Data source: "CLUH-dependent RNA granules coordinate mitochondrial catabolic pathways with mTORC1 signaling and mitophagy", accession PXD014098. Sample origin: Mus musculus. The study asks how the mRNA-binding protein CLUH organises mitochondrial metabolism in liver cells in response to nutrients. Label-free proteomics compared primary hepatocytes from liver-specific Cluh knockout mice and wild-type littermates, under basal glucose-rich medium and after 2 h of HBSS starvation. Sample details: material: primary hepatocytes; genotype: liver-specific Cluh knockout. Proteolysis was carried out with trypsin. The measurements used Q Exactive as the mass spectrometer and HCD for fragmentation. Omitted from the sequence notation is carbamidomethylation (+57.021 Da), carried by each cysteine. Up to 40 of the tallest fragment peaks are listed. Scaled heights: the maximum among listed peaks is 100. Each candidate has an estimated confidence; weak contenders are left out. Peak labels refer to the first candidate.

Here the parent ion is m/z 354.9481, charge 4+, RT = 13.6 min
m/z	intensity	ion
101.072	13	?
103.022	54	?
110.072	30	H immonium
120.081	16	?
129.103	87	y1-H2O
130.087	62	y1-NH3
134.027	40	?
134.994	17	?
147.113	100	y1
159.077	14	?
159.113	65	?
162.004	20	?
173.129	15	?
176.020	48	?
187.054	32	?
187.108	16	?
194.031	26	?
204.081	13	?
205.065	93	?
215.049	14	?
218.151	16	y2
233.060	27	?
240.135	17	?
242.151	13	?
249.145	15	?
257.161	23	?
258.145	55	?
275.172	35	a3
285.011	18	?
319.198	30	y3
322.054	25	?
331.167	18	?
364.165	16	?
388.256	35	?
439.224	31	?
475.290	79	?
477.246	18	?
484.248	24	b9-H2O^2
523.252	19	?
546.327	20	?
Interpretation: KSSHHHGLTITAK (likely); else M(+15.99)GAKTPWIQLQK (unlikely)
More than one peptide fits the precursor and some of the fragments.